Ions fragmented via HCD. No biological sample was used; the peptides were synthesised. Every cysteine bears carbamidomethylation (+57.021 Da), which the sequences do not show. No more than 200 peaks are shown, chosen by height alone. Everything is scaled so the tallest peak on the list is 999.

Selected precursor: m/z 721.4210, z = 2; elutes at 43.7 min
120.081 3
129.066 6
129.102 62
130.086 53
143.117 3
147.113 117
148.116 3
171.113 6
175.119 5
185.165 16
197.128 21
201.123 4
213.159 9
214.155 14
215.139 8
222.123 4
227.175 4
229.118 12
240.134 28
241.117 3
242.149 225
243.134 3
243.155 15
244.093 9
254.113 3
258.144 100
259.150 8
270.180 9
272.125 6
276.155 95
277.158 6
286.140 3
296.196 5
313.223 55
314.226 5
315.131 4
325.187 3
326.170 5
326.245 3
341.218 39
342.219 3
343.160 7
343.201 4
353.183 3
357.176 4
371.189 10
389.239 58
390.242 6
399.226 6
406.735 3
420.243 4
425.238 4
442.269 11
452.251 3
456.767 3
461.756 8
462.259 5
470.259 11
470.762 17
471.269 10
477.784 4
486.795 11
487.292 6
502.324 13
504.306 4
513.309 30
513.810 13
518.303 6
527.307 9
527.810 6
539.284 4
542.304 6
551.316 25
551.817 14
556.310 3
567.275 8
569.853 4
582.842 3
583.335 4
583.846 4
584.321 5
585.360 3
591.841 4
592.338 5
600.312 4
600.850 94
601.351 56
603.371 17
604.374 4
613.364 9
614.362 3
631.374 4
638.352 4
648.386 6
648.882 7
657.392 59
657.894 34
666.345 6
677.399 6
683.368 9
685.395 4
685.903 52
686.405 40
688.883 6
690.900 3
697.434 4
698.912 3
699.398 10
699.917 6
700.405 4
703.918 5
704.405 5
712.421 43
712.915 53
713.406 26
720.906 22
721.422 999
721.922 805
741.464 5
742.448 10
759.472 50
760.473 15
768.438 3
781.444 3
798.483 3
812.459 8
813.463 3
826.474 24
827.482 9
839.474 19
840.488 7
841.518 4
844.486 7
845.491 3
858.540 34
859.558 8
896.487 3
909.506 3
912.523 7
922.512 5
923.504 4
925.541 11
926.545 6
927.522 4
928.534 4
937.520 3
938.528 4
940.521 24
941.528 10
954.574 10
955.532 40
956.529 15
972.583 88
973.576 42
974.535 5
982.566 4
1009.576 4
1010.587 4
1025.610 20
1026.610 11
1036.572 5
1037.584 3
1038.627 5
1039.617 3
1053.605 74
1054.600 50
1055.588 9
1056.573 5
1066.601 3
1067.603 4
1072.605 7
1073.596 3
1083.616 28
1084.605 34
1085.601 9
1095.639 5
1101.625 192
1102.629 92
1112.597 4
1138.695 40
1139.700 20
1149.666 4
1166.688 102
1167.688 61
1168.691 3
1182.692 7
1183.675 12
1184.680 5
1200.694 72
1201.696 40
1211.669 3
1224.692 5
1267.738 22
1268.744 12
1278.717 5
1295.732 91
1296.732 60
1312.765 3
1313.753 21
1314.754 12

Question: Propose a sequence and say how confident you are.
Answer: AGLVENVRTLLEK (high)

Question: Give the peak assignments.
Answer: 147.113 y1 +K, 276.155 y2 +E, 389.239 y3 +L, 502.324 y4 +L, 603.371 y5 +T, 759.472 y6 +R, 858.540 y7 +V, 972.583 y8 +N, 486.795 y8++, 1101.625 y9 +E, 551.316 y9++, 1200.694 y10 +V, 600.850 y10++, 657.392 y11++ +L, 685.903 y12++ +G, 129.066 b2 +AG, 242.149 b3 +L, 341.218 b4 +V, 470.259 b5 +E, 683.368 b7 +NV, 839.474 b8 +R, 420.243 b8++, 940.521 b9 +T, 470.762 b9++, 1053.605 b10 +L, 527.307 b10++, 1166.688 b11 +L, 583.846 b11++, 1295.732 b12 +E, 129.102 y1-H2O, 130.086 y1-NH3, 258.144 y2-H2O, 585.360 y5-H2O, 741.464 y6-H2O, 742.448 y6-NH3, 841.518 y7-NH3, 954.574 y8-H2O, 1083.616 y9-H2O, 1084.605 y9-NH3, 1182.692 y10-H2O, 1183.675 y10-NH3, 591.841 y10-H2O++, 592.338 y10-NH3++, 648.386 y11-H2O++, 648.882 y11-NH3++, 452.251 b5-H2O, 567.275 b6-NH3, 666.345 b7-NH3, 922.512 b9-H2O, 461.756 b9-H2O++, 1036.572 b10-NH3, 518.303 b10-H2O++, 1149.666 b11-NH3, 214.155 a3, 313.223 a4, 442.269 a5, 912.523 a9, 1025.610 a10, 1138.695 a11, 1267.738 a12, 712.421 parent-H2O++, 712.915 parent-NH3++, 721.422 parent++, 143.117 internal GL-CO, 171.113 internal GL, 185.165 internal LV-CO, 197.128 internal TL-H2O, 201.123 internal VE-CO, 213.159 internal LV, 215.139 internal TL, 227.175 internal LL, 229.118 internal VE, 243.134 internal LE, 244.093 internal EN, 270.180 internal GLV, 343.160 internal VEN, 399.226 internal GLVE, 471.269 internal NVRT, 148.116 y1 iso1, 243.155 b3 iso1, 259.150 y2-H2O iso1, 277.158 y2 iso1, 314.226 a4 iso1, 342.219 b4 iso1, 390.242 y3 iso1, 462.259 b9-H2O++ iso1, 487.292 y8++ iso1, 527.810 b10++ iso1, 551.817 y9++ iso1, 601.351 y10++ iso1, 604.374 y5 iso1, 657.894 y11++ iso1, 686.405 y12++ iso1, 721.922 parent++ iso1, 760.473 y6 iso1, 941.528 b9 iso1, 1026.610 a10 iso1, 1037.584 b10-NH3 iso1, 1054.600 b10 iso1, 1085.601 y9-NH3 iso1, 1102.629 y9 iso1, 1139.700 a11 iso1, 1167.688 b11 iso1, 1168.691 b11 iso2, 1184.680 y10-NH3 iso1, 1201.696 y10 iso1, 1268.744 a12 iso1, 1296.732 b12 iso1